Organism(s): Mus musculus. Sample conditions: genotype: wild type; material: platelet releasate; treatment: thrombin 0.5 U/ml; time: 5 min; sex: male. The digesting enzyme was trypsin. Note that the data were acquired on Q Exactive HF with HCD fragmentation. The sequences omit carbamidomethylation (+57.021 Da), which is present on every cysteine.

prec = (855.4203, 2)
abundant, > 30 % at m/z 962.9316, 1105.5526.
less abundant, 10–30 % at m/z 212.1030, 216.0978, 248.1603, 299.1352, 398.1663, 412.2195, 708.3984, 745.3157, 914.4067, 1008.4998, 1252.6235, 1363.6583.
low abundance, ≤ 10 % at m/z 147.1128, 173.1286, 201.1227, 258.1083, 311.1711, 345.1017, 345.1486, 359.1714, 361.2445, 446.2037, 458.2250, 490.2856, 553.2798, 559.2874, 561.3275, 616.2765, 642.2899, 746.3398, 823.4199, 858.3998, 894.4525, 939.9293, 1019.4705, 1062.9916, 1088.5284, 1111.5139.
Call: LSQT(+27.99)FPNADFAEITK
Confidence: fairly high
Modifications: formylation on T4 | Elemental formula: C77H116N18O26 | Explained intensity: 58% | Backbone bonds with an ion: 12 of 14 | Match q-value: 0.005 | Species: Mus musculus | Precursor neutral mass: 1708.826 Da
Peak annotations: 147.1128 y(1), 173.1286 a(2), 201.1227 b(2), 212.1030 internal-PN, 216.0978 internal-SQ, 248.1603 y(2), 258.1083 internal-QT(+27.99), 311.1711 b(3)-H2O, 359.1714 internal-FPN, 361.2445 y(3), 398.1663 internal-PNAD, 458.2250 b(4), 490.2856 y(4), 553.2798 y(10)++, 561.3275 y(5), 616.2765 internal-PNADFA, 708.3984 y(6), 823.4199 y(7), 894.4525 y(8), 1008.4998 y(9), 1088.5284 y(10)-NH3, 1105.5526 y(10), 1252.6235 y(11), 1363.6583 y(12)-H2O